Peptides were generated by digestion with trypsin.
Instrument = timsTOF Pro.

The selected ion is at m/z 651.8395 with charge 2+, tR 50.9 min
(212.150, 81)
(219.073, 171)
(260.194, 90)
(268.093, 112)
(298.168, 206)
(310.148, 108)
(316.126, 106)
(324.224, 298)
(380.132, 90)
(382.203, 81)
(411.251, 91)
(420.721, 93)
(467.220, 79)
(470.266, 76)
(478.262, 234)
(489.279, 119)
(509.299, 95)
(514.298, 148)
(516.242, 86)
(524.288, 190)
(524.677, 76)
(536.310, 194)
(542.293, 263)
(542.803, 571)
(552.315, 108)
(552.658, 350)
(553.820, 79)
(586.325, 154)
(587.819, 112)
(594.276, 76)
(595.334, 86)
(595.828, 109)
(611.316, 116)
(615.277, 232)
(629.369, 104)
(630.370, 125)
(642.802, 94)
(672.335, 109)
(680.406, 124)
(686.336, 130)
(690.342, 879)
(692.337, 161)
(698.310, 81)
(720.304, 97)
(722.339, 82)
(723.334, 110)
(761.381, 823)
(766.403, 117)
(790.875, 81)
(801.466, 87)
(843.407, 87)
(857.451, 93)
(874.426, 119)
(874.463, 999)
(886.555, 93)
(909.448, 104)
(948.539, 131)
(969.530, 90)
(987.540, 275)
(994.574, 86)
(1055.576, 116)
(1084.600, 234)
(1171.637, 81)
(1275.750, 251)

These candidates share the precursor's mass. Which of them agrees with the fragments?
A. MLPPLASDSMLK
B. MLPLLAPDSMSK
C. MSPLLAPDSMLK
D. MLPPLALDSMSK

C, which is MSPLLAPDSMLK.

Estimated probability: 99%
Peak annotations:
- 260.194: y2
- 316.126: b3
- 324.224: int PLL
- 478.262: y4
- 514.298: a5
- 524.288: b5-H2O
- 542.293: b5
- 542.803: y10++
- 586.325: y11++
- 672.335: y6-H2O
- 690.342: y6
- 761.381: y7
- 857.451: y8-NH3
- 874.463: y8
- 969.530: y9-H2O
- 987.540: y9
- 1084.600: y10
- 1171.637: y11